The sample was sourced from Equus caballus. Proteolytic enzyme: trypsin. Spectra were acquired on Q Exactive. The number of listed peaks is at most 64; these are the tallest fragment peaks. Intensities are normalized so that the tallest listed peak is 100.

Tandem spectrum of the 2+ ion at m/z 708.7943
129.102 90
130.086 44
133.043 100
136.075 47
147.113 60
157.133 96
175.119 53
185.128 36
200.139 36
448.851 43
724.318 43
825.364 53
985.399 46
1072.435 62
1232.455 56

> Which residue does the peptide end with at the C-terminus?
The residue is arginine (R).

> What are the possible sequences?
- AIC[Carbamidomethyl]SC[Carbamidomethyl]TC[Carbamidomethyl]FGGQR, 0.99

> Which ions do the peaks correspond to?
- 133.043: imm. C(cam)
- 157.133: a2+
- 175.119: y1+
- 185.128: b2+
- 724.318: y6+
- 825.364: y7+
- 985.399: y8+
- 1072.435: y9+
- 1232.455: y10+

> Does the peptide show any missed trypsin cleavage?
No missed sites.

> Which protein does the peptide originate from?
Fibronectin (FN1, Q28377), residues 2406 to 2417; the same sequence is also encoded elsewhere (other genes: 1).